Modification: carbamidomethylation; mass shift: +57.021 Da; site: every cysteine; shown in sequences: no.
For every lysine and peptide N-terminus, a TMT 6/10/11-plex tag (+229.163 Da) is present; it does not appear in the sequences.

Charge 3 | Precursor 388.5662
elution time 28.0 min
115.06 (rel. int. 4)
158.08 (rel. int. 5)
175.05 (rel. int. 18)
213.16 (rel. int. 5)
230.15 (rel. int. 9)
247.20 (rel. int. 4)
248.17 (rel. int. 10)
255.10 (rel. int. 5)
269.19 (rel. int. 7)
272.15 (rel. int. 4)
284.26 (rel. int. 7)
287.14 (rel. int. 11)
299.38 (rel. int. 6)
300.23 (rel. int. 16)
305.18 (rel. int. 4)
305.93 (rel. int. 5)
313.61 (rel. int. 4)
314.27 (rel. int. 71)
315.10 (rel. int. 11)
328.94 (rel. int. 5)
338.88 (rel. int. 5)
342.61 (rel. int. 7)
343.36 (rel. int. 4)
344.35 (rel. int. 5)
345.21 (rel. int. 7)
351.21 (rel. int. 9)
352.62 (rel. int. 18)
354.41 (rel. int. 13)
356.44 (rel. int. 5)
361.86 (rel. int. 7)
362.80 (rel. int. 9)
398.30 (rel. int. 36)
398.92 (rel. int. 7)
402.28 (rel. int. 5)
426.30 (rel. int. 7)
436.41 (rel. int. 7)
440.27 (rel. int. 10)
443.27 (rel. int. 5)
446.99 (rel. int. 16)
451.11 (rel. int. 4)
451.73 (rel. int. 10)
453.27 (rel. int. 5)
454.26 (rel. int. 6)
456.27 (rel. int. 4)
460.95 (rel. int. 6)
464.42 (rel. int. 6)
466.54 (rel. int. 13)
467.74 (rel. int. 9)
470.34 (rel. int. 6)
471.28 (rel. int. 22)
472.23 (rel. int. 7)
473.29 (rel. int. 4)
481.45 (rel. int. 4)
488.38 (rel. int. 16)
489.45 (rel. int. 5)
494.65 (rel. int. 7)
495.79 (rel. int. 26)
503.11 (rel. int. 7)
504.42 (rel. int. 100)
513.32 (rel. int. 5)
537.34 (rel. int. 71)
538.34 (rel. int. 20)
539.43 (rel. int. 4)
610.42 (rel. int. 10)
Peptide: GPSRPAPPR, 99%
Mods: only the fixed ones; Calculated monoisotopic mass: 1162.6774 Da; Matched intensity: 45%; Bond coverage: 7 of 8; Protein's organism: Pelagomonas calceolata; Neutral mass: 1162.677 Da; Residues whose order the peaks leave open: P2-S3
Peaks accounted for: 175.05 is y1+, 272.15 is y2+, 440.27 is y4+, 537.34 is y5+, 269.19 is y5++, 287.14 is b1+, 471.28 is b3+, 314.27 is b4++, 362.80 is b5++, 398.30 is b6++, 446.99 is b7++, 495.79 is b8++, 351.21 is y3-H2O+, 453.27 is b3-H2O+, 443.27 is a3+, 472.23 is b3+ isotope, 538.34 is y5+ isotope

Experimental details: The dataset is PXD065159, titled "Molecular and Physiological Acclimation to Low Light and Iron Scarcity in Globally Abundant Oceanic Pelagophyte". The biological material was derived from Pelagomonas calceolata. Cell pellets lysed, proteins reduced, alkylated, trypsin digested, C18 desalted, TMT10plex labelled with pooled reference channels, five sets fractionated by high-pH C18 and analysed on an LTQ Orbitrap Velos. Conditions of this sample: strain: CCMP1756; material: cells; medium: Aquil synthetic seawater; mixed conditions: iron replete, deplete and resupply at high and low light, day and night, plus pooled reference; fraction: 10. Digestion was done with trypsin. Run on LTQ Orbitrap Velos, fragmented with CID. Fragments were measured at unit resolution, so match them within 0.5 m/z.